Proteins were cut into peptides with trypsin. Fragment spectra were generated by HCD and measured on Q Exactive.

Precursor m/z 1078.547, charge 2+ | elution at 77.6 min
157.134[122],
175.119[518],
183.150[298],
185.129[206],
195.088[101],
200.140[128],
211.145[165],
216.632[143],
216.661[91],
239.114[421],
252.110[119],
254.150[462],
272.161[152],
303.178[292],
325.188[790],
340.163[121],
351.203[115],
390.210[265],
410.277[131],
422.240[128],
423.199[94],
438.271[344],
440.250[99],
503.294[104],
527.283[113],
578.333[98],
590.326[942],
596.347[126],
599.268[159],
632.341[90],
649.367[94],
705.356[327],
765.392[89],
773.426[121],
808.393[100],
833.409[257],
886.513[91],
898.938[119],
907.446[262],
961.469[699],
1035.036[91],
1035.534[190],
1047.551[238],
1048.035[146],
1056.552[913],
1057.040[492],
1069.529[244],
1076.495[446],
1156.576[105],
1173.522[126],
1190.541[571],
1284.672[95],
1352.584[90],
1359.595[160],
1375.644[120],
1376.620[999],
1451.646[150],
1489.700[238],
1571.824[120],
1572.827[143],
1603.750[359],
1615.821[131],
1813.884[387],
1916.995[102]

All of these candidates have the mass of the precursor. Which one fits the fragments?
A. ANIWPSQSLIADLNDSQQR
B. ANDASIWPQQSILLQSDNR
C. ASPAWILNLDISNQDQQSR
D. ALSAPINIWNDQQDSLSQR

Candidate D, ALSAPINIWNDQQDSLSQR. The matched b and y ions number 2 for A, 1 for B, 3 for C and 18 for D.

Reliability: 99%
Interpreted peaks: y1 (175.119); y2 (303.178); y3 (390.210); y4 (503.294); y5 (590.326); y6 (705.356); y7 (833.409); y8 (961.469); y9 (1076.495); y10 (1190.541); y11 (1376.620); y12 (1489.700); y13 (1603.750); y15 (1813.884); y15^2 (907.446); b2 (185.129); b3 (272.161); b5 (440.250); y10-17 (1173.522); y11-17 (1359.595); y15-17^2 (898.938); b3-18 (254.150); b4-18 (325.188); b5-18 (422.240); b7-18 (649.367); a2 (157.134); p-18^2 (1069.529); internal-PI-28 (183.150); internal-PI (211.145); internal-PINI (438.271)